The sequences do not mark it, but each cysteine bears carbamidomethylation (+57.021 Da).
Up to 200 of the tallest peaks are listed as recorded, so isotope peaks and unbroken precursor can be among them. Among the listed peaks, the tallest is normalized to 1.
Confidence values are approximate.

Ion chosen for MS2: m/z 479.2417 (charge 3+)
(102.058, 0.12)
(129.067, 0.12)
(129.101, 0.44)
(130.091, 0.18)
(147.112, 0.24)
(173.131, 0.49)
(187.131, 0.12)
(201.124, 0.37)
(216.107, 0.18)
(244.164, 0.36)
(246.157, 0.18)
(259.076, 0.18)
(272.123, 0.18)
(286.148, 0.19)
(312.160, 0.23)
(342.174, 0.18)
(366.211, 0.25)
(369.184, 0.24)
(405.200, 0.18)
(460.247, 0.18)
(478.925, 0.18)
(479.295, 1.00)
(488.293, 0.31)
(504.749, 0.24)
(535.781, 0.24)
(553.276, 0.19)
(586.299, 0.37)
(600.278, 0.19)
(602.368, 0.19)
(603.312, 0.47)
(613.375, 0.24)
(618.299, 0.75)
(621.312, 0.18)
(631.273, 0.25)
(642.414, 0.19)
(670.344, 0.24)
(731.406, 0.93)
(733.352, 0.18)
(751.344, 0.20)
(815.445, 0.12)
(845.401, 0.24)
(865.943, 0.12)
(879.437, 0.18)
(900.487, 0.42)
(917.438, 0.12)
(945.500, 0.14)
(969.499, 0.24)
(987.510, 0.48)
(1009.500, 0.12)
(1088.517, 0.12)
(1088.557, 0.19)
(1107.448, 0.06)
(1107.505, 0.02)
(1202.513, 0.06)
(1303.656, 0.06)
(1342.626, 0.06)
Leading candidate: SLM[+15.9949]TSEEERIPK
Chance of being right: 99%
Mods: oxidation on M3 | Calculated mass: 1434.7024 Da | Precursor error: +0.6 ppm | Bonds covered: 6 of 11 | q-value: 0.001
Assigned peaks:
y1+ +K 147.112
y2+ +P 244.164
y7+ 900.487
y8+ +S 987.510
y9+ +T 1088.557
y10++ +M[+15.9949] 618.299
b2+ +SL 201.124
y1-H2O+ 129.101
y8-H2O+ 969.499
y9-H2O++ 535.781
y10-CH4SO++ 586.299
a2+ 173.131

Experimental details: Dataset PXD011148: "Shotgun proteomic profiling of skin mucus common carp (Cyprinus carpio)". The sample was prepared from Cyprinus carpio. The study examines how common carp skin mucus proteins change after exposure to the ciliate parasite Ichthyophthirius multifiliis. Fish were exposed by cohabitation with naturally infected gourami, and their skin mucus was sampled at 1 and 9 days post-exposure, alongside non-exposed controls (3 fish per group). Recorded for this sample: material: skin mucus; treatment: non-exposed control; group: non-exposed control. Proteolytic enzyme: trypsin. These spectra were measured on TripleTOF 5600.